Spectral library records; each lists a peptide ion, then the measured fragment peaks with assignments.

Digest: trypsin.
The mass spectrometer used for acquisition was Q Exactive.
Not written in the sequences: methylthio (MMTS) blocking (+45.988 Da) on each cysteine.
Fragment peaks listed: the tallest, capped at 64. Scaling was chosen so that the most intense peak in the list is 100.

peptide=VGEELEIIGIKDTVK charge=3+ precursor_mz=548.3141
mz:120.081 int:45
mz:120.088 int:7
mz:129.102 int:72 a2+
mz:130.087 int:26 y1-NH3+
mz:136.076 int:37
mz:141.065 int:11
mz:141.102 int:9
mz:143.082 int:8
mz:147.113 int:48 y1+
mz:155.118 int:21
mz:156.077 int:12
mz:157.097 int:45 b2+
mz:159.076 int:20
mz:173.129 int:10
mz:175.119 int:21
mz:183.113 int:20
mz:187.071 int:47
mz:188.674 int:10
mz:191.118 int:12
mz:197.128 int:23
mz:199.181 int:13
mz:200.139 int:100
mz:215.139 int:31
mz:216.095 int:10
mz:219.114 int:14
mz:228.135 int:14
mz:243.134 int:44
mz:244.165 int:24
mz:259.093 int:21
mz:297.149 int:10
mz:298.106 int:13
mz:300.153 int:10
mz:316.114 int:56 int(GEE)
mz:326.168 int:9
mz:327.136 int:10
mz:347.228 int:10 y3+
mz:354.164 int:22 int(EEL-H2O)
mz:356.220 int:12 int(LEI)
mz:372.176 int:28 int(EEL)
mz:411.194 int:17
mz:493.819 int:21 y9++
mz:540.237 int:13
mz:558.243 int:19
mz:558.330 int:13
mz:590.350 int:28 y5+
mz:606.326 int:20
mz:615.381 int:13
mz:679.400 int:23 y12++
mz:760.457 int:75 y7+
mz:761.470 int:49
mz:772.433 int:31 y14++
mz:779.396 int:17
mz:868.402 int:57
mz:873.536 int:71 y8+
mz:986.624 int:34 y9+
mz:1115.664 int:26 y10+
mz:1152.058 int:13
mz:1344.942 int:14
Certainty: high

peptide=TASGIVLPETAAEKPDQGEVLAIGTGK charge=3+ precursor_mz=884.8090
mz:185.165 int:6 int(IV-CO)
mz:197.128 int:8
mz:201.124 int:6
mz:204.135 int:6 y2+
mz:213.159 int:9 int(IV)
mz:227.103 int:8 int(PE)
mz:240.133 int:7 int(EK-H2O)
mz:241.155 int:7
mz:258.144 int:17 int(EK)
mz:260.123 int:6 b3+
mz:270.181 int:5 int(GIV)
mz:299.136 int:18 b4-H2O+
mz:301.187 int:6
mz:305.183 int:8 y3+
mz:310.139 int:6 int(PET-H2O)
mz:317.147 int:14 b4+
mz:328.150 int:11 int(PET)
mz:329.183 int:5 int(AEK)
mz:329.218 int:5
mz:341.182 int:5 int(KPD)
mz:344.194 int:6 y4-H2O+
mz:357.213 int:15 int(SGIV)
mz:362.203 int:30 y4+
mz:367.235 int:8
mz:384.224 int:8
mz:385.207 int:5
mz:399.190 int:6 int(PETA)
mz:402.233 int:19 a5+
mz:412.218 int:22 b5-H2O+
mz:430.228 int:20 b5+
mz:470.230 int:6
mz:470.297 int:8
mz:475.287 int:20 y5+
mz:493.279 int:5
mz:501.304 int:5 a6+
mz:511.290 int:16 b6-H2O+
mz:529.298 int:13 b6+
mz:546.326 int:12 y6+
mz:599.269 int:11 int(PETAAE)
mz:602.315 int:10
mz:624.370 int:7 b7-H2O+
mz:659.408 int:11 y7+
mz:671.350 int:7
mz:677.317 int:6
mz:707.394 int:6
mz:727.357 int:12
mz:769.381 int:6
mz:825.410 int:6
mz:842.445 int:5 y17++
mz:893.468 int:13
mz:939.451 int:6 b19-NH3++
mz:1006.023 int:73 y20++
mz:1006.523 int:100 y20++ iso1
mz:1062.564 int:22 y21++
mz:1063.059 int:42 y21++ iso1
mz:1072.600 int:6 y11+
mz:1112.094 int:28 y22++
mz:1240.663 int:6
mz:1241.165 int:12
mz:1241.648 int:5
mz:1284.682 int:35 y13+
mz:1412.776 int:11 y14+
mz:1537.738 int:6
mz:1650.817 int:6
Certainty: high